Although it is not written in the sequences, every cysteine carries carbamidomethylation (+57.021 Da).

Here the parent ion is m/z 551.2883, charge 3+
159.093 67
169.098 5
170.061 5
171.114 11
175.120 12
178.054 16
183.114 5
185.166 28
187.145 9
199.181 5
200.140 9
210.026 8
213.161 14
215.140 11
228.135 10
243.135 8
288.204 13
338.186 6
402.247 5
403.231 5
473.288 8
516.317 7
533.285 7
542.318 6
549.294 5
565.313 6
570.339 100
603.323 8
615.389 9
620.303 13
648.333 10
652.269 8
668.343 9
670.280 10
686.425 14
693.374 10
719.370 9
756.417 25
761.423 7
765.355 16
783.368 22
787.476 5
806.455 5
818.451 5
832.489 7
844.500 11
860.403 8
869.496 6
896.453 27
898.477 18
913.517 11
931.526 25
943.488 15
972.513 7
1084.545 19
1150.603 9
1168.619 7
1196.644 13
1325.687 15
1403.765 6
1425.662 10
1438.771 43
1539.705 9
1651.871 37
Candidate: SHSEGATLLWPAVGAR, probability 0.99
Elemental formula: C73H114N22O22
Monoisotopic mass: 1650.8478 Da
Cleavages seen: 8 of 15
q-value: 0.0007
Precursor neutral mass: 1650.843 Da
Residues the ladder does not order: S1-A6, V13-A15
Interpreted peaks: immonium W 159.093; y1 175.120; internal AVG 228.135; y4 402.247; y5 473.288; y10++ 542.318; y6 570.339; b7-H2O 652.269; b7 670.280; y7 756.417; b8-H2O 765.355; b8 783.368; y8 869.496; b9 896.453; precursor 1651.871

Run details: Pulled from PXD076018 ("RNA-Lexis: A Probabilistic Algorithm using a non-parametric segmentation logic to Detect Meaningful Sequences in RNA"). Origin (species): Homo sapiens. The protease here was trypsin. The instrument was Orbitrap Exploris 480. Fragments with a clear isotope pattern were recalculated as singly charged ions.